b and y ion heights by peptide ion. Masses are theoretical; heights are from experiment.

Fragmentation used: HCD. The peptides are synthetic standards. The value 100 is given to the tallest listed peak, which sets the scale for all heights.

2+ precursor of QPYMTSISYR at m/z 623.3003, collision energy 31
175.119   14% <y_1>, 226.119   2% <b_2>, 338.182   6% <y_2>, 389.182   2% <b_3>, 425.214   31% <y_3>
429.213   1% <y_7 2+>, 538.298   16% <y_4>, 559.271   4% <y_9 2+>, 625.330   66% <y_5>, 726.378   100% <y_6>
857.419   34% <y_7>, 1020.482   61% <y_8>, 1071.482   1% <b_9>, 1117.535   2% <y_9>

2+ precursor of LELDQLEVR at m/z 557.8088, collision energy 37
175.119   33% <y_1>, 243.134   100% <b_2>, 274.187   61% <y_2>, 322.690   1% <y_5 2+>, 356.218   3% <b_3>
403.230   23% <y_3>, 471.245   2% <b_4>, 516.314   30% <y_4>, 599.304   4% <b_5>, 644.373   79% <y_5>
759.400   72% <y_6>, 872.484   97% <y_7>, 1001.526   27% <y_8>

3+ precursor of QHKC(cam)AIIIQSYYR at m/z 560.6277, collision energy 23
175.119   5% <y_1>, 266.125   2% <b_2>, 338.182   6% <y_2>, 358.672   10% <y_5 2+>, 369.689   20% <b_6 2+>
415.214   25% <y_6 2+>, 426.231   36% <b_7 2+>, 471.756   6% <y_7 2+>, 482.773   18% <b_8 2+>, 501.246   16% <y_3>
546.803   14% <b_9 2+>, 588.278   66% <y_4>, 590.319   3% <b_10 2+>, 625.287   2% <b_5>, 707.879   8% <y_11 2+>
716.336   100% <y_5>, 738.372   14% <b_6>, 829.420   60% <y_6>, 851.456   12% <b_7>, 942.504   22% <y_7>
964.540   3% <b_8>

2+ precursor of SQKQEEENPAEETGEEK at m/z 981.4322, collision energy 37
147.113   19% <y_1>, 216.098   53% <b_2>, 276.155   29% <y_2>, 344.193   9% <b_3>, 405.198   7% <y_3>
462.219   40% <y_4>, 472.251   36% <b_4>, 495.225   4% <y_9 2+>, 563.267   66% <y_5>, 601.294   12% <b_5>
692.310   43% <y_6>, 730.337   6% <b_6>, 821.352   29% <y_7>, 859.379   5% <b_7>, 873.887   6% <y_15 2+>
892.389   12% <y_8>, 973.422   17% <b_8>, 989.442   100% <y_9>, 1103.485   23% <y_10>, 1232.528   13% <y_11>
1361.570   11% <y_12>, 1490.613   12% <y_13>, 1618.672   3% <y_14>